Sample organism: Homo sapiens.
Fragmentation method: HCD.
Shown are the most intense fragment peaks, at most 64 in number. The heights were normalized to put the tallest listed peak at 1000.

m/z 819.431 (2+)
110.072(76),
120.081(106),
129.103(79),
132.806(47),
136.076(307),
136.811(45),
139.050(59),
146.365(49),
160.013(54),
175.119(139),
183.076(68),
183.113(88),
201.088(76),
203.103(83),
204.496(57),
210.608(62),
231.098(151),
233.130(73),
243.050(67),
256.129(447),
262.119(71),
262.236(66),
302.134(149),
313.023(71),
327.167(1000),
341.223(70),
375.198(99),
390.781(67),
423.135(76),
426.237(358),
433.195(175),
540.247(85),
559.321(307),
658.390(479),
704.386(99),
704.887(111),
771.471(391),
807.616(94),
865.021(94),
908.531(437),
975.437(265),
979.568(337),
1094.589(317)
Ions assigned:
- 175.119: y1
- 375.198: y3
- 559.321: y5
- 658.390: y6
- 771.471: y7
- 908.531: y8
- 979.568: y9
- 1094.589: y10
- 704.386: y13^2
- 231.098: b2
- 302.134: b3
- 203.103: a2
- 183.076: int EA-H2O
- 201.088: int EA
- 110.072: imm H
- 704.887: y13^2 13C
Candidates, best first: {"TEAEIDAHLVALAER": 0.99}
Modified residues: none; Molecular formula: C70H116N20O25; Calculated mass: 1636.8420 Da; Share of listed intensity explained: 45%; From protein: Proteasome subunit alpha type-6 (PSMA6, P60900); Protein positions: 231-245; Neutral mass: 1636.847 Da